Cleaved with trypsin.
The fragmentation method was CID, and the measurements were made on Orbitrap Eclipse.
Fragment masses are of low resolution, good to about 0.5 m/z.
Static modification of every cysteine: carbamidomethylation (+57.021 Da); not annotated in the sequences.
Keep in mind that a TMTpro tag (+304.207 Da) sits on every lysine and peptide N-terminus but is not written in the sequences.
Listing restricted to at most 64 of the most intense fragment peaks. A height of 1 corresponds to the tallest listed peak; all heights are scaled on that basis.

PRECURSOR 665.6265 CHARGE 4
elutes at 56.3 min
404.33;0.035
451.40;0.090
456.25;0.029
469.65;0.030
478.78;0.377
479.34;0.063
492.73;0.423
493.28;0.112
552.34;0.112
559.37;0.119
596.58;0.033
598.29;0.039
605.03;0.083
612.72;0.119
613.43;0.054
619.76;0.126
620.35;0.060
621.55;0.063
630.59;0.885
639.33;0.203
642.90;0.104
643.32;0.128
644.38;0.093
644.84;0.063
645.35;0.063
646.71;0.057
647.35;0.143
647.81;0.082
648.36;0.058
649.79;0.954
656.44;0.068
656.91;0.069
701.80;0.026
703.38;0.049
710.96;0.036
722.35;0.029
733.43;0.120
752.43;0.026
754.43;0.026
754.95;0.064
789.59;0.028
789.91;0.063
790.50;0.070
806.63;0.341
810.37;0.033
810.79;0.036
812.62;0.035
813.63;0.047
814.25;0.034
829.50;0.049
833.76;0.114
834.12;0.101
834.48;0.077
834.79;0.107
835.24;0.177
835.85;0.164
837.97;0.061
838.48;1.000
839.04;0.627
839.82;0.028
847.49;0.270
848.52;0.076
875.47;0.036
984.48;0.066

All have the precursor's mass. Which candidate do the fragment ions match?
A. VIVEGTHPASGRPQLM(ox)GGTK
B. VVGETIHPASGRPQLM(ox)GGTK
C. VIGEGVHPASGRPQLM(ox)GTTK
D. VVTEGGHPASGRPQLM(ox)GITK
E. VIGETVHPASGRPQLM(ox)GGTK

D, sequence VVTEGGHPASGRPQLM(ox)GITK. Tally of matched b and y ions: 12 for A, 11 for B, 6 for C, 22 for D and 11 for E.

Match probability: 0.99
Peaks accounted for: {"451.40": "y1", "552.34": "y2", "722.35": "y4", "710.96": "y10^2", "754.43": "y11^2", "789.91": "y12^2", "838.48": "y13^2", "559.37": "y13^3", "643.32": "y16^3", "404.33": "b1", "733.43": "b4", "790.50": "b5", "847.49": "b6", "984.48": "b7", "492.73": "b7^2", "620.35": "b10^2", "848.52": "b6+i"}